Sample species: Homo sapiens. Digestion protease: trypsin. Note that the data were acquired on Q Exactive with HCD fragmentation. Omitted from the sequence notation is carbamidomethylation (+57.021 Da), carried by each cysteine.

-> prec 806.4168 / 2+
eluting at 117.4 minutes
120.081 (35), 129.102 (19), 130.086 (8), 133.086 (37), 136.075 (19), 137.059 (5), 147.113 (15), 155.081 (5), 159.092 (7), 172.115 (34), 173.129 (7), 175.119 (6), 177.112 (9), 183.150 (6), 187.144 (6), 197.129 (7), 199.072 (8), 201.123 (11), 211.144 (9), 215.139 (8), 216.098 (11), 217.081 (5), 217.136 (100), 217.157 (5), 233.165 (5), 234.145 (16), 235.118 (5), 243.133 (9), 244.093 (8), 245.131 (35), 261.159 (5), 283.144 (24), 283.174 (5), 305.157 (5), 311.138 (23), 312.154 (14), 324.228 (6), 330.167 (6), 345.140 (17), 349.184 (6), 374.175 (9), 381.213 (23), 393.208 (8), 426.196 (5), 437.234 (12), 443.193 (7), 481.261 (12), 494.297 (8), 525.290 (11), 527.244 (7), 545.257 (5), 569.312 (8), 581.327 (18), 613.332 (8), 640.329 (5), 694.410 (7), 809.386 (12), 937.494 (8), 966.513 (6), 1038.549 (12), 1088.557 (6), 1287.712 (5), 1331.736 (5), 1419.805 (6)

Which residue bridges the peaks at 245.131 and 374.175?
Taking the difference yields 129.044, in agreement with glutamate (E), residue mass 129.043.

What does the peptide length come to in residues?
The peptide has 14 residues.

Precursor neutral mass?
With 1.00728 as the proton mass, (m/z − 1.00728) × 2 = 1610.819 Da.

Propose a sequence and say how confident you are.
MLESITNELSLFSK (99%)

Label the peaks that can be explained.
mz,ion
217.136,a2
120.081,imm F
245.131,b2
381.213,y3
129.102,y1-H2O
581.327,y5
345.140,int. TNE
234.145,y2
147.113,y1
312.154,int. LES-H2O
1038.549,y9
374.175,b3
494.297,y4
130.086,y1-NH3
937.494,y8
694.410,y6
443.193,b4-H2O
330.167,int. LES

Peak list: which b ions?
b2 and b3.

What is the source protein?
Enhancer of mRNA-decapping protein 3 (EDC3, Q96F86), residues 374 to 387.

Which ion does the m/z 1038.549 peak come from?
m/z: 1038.549 | Ion: y9 | Description: the last 9 residues (TNELSLFSK), charge 1+